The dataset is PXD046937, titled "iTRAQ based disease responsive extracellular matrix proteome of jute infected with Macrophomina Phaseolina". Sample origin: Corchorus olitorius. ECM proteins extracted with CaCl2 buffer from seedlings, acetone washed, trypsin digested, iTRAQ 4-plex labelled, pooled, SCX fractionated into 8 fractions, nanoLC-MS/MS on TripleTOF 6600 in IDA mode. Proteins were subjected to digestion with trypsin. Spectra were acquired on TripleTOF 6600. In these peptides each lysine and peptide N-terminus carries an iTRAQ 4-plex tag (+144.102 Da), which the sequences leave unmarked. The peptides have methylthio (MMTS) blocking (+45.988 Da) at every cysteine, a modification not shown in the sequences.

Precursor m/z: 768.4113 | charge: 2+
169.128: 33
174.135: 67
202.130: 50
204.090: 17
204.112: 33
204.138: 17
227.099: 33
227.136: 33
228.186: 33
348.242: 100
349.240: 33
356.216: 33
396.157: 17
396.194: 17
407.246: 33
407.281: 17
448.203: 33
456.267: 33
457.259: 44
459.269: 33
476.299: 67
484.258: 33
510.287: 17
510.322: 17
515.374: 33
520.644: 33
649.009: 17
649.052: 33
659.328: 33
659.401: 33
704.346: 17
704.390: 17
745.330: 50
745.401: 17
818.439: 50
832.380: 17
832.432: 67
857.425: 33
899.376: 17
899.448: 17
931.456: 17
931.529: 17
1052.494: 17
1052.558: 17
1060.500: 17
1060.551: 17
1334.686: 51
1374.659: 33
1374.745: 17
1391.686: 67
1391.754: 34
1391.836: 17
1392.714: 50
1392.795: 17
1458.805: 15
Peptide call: GPGGASFNVEQGK
Match probability: 0.90
Calculated mass: 1534.7983 Da
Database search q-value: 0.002
Source protein: Multicopper oxidase, type 1 (COLO4_26051, A0A1R3HZ71)
Protein's organism: Corchorus olitorius
Residues whose order the peaks leave open: P2-A5, S6-F7, N8-E10, G12-K13
Peak assignments:
169.128: 33 (unassigned)
174.135: 67 (a1+)
202.130: 50 (b1+)
204.090: 17 (unassigned)
204.112: 33 (unassigned)
204.138: 17 (unassigned)
227.099: 33 (unassigned)
227.136: 33 (unassigned)
228.186: 33 (unassigned)
348.242: 100 (y2+)
349.240: 33 (unassigned)
356.216: 33 (unassigned)
396.157: 17 (unassigned)
396.194: 17 (unassigned)
407.246: 33 (unassigned)
407.281: 17 (unassigned)
448.203: 33 (unassigned)
456.267: 33 (a5+)
457.259: 44 (unassigned)
459.269: 33 (y3-NH3+)
476.299: 67 (y3+)
484.258: 33 (b5+)
510.287: 17 (unassigned)
510.322: 17 (unassigned)
515.374: 33 (unassigned)
520.644: 33 (unassigned)
649.009: 17 (unassigned)
649.052: 33 (unassigned)
659.328: 33 (y12-NH3++)
659.401: 33 (unassigned)
704.346: 17 (unassigned)
704.390: 17 (unassigned)
745.330: 50 (unassigned)
745.401: 17 (unassigned)
818.439: 50 (y6+)
832.380: 17 (unassigned)
832.432: 67 (unassigned)
857.425: 33 (unassigned)
899.376: 17 (unassigned)
899.448: 17 (unassigned)
931.456: 17 (unassigned)
931.529: 17 (unassigned)
1052.494: 17 (unassigned)
1052.558: 17 (y8+)
1060.500: 17 (b10+)
1060.551: 17 (unassigned)
1334.686: 51 (y12+)
1374.659: 33 (unassigned)
1374.745: 17 (unassigned)
1391.686: 67 (unassigned)
1391.754: 34 (unassigned)
1391.836: 17 (unassigned)
1392.714: 50 (unassigned)
1392.795: 17 (unassigned)
1458.805: 15 (unassigned)